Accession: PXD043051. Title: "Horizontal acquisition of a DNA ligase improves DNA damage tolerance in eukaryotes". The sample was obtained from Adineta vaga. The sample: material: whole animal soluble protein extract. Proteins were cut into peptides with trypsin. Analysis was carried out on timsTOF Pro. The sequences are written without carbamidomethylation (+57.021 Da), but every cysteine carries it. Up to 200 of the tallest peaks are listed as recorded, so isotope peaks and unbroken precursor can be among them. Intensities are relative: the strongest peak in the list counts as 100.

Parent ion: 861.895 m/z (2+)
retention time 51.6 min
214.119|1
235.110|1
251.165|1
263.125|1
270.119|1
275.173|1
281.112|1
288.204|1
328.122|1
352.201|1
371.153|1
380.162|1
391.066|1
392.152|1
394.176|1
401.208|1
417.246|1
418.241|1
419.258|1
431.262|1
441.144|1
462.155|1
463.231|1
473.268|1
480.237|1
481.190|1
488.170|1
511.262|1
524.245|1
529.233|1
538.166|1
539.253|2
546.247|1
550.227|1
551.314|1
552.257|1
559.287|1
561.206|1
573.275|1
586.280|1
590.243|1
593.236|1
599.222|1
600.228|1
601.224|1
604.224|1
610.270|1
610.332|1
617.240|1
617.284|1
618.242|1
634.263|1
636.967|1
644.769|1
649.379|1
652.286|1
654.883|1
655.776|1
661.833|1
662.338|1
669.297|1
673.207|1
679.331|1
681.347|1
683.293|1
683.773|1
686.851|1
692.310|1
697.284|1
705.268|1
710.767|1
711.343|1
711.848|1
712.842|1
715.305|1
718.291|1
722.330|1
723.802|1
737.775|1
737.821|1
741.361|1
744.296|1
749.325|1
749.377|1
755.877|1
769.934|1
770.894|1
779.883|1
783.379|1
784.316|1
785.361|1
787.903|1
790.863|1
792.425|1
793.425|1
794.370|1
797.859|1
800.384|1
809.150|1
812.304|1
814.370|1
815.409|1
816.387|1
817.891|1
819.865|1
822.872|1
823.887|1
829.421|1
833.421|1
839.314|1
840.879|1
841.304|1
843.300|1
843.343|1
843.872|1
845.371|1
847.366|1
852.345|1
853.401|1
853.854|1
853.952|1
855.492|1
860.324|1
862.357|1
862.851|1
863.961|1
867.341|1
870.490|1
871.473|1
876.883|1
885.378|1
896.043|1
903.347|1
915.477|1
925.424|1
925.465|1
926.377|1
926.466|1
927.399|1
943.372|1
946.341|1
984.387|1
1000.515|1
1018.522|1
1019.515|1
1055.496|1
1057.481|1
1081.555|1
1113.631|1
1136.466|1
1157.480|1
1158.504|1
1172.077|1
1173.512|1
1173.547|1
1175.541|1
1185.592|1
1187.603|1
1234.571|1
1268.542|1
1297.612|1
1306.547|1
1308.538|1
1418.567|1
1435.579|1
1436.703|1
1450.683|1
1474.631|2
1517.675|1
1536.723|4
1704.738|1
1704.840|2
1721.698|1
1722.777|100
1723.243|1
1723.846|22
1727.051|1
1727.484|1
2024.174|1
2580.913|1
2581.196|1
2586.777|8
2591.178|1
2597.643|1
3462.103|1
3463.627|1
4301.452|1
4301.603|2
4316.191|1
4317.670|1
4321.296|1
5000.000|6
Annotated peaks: 288.204: y2 +LR; 417.246: y3 +E; 679.331: y5 +FD; 792.425: y6 +I; 1018.522: y8 +PE; 711.343: y11(2+) +CSR; 1536.723: y12 +D; 705.268: b6; 1306.547: b11; 1435.579: b12 +E; 718.291: b12(2+); 1000.515: y8-H2O; 784.316: b7-H2O; 1173.512: b10-H2O; 644.769: b11-H2O(2+); 1418.567: b12-NH3; 1722.777: prec; 711.848: y11(2+) M+1
Peptide: ADDCSRPEIFDELR (tentative)
Precursor neutral mass: 1721.775 Da